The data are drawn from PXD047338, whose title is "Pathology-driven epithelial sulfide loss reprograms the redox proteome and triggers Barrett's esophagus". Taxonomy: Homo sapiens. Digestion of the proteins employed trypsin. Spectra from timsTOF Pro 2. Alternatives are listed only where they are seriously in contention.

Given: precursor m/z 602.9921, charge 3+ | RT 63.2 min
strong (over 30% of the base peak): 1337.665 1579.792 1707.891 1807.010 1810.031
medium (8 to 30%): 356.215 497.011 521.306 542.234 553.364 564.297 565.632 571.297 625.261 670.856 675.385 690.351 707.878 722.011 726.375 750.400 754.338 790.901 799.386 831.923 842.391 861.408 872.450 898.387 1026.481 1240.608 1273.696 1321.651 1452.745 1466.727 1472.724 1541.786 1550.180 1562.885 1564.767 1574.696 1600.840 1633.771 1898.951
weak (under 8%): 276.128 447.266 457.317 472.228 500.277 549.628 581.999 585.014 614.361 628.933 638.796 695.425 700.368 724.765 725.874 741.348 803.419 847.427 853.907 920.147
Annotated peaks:
m/z 521.306: y4
m/z 725.874: y12(2+)
m/z 898.387: y7
m/z 1026.481: y8
m/z 1240.608: y10
m/z 1337.665: y11
m/z 1579.792: y13
m/z 1707.891: y14
Putative peptide: VKELPTLKDM(ox)DFLNK
Match probability: 0.99
Modified residues: oxidation on M10
Matched intensity: 23%
From protein: Phosphatidylinositol 5-phosphate 4-kinase type-2 gamma (PIP4K2C, Q8TBX8)
Residues: 234-248
Observed mass: 1805.954 Da